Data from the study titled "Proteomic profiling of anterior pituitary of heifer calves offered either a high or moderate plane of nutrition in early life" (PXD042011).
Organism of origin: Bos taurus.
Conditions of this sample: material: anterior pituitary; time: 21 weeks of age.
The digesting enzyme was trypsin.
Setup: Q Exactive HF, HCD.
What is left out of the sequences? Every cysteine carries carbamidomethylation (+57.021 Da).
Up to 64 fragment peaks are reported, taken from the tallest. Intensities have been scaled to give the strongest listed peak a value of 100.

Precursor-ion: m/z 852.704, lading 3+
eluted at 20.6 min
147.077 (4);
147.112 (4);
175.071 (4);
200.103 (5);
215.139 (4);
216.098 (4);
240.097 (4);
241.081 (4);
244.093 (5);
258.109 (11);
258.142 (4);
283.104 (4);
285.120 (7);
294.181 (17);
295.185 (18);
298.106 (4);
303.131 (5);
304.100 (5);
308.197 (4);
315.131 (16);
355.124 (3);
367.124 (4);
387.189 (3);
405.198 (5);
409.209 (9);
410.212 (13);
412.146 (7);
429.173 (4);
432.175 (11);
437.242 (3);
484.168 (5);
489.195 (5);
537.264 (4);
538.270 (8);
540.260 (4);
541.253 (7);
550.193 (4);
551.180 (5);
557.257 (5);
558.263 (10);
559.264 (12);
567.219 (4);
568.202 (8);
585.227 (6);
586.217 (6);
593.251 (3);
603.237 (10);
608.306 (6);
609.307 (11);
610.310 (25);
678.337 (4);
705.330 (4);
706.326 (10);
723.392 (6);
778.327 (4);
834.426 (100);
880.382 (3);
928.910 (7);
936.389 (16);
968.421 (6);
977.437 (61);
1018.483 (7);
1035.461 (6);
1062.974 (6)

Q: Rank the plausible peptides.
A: SSQEGNPPLEEESHVGTGNSDEEK
How sure: 99%

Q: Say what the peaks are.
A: 147.077 is a2, 147.112 is y1, 175.071 is b2, 216.098 is internal GTG, 258.142 is y2-H2O, 285.120 is b3-H2O, 303.131 is b3, 308.197 is internal PPL, 315.131 is internal QEG, 387.189 is y3-H2O, 405.198 is y3, 429.173 is internal QEGN, 432.175 is b4, 437.242 is internal PPLE, 489.195 is b5, 585.227 is b6-H2O, 586.217 is b6-NH3, 603.237 is b6, 778.327 is y7, 880.382 is y16++, 928.910 is y17++, 936.389 is y9, 968.421 is y18-H2O++, 977.437 is y18++, 1035.461 is y10, 1062.974 is y20++

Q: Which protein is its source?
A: Secretogranin-1 (CHGB, P23389), residues 276 to 299.

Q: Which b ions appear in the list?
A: b2, b3, b4, b5 and b6.